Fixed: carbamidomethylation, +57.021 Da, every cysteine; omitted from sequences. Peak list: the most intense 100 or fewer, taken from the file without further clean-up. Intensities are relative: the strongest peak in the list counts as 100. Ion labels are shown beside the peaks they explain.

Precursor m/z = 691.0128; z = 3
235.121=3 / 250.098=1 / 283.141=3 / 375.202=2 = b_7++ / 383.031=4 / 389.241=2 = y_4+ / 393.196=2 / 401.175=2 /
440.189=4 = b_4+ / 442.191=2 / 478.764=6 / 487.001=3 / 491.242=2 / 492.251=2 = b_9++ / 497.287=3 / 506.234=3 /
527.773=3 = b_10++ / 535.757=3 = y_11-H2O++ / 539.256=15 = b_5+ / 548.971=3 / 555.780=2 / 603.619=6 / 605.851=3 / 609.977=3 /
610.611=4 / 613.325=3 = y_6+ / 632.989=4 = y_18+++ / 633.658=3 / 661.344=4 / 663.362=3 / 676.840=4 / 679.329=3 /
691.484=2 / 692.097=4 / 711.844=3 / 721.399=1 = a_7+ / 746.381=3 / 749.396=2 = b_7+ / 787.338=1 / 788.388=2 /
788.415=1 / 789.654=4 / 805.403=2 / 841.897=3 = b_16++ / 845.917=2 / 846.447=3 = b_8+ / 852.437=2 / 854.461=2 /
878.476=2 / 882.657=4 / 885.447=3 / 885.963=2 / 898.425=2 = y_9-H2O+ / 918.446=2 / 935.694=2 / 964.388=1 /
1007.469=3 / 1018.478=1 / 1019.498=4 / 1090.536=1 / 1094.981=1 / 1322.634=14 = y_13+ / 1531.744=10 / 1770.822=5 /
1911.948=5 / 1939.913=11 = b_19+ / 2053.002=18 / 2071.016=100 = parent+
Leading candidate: SSQHVPIPHATESSSHSGLL
Conf.: high, 90%
Chemical formula: C88H139N27O31
Calculated mass: 2070.0130 Da
Share of listed intensity explained: 51%
Bond coverage: 10 of 19
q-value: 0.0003
Species: Mus musculus

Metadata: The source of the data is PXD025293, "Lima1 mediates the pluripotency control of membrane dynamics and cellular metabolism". Species: Mus musculus. Experimental condition: treatment: proximity-dependent biotinylation of Lima1 interactors; extract: anti-biotin antibody enrichment of biotinylated peptides. Proteins were proteolysed with trypsin. The instrument was timsTOF Pro. Fragments with a clear isotope pattern were recalculated as singly charged ions.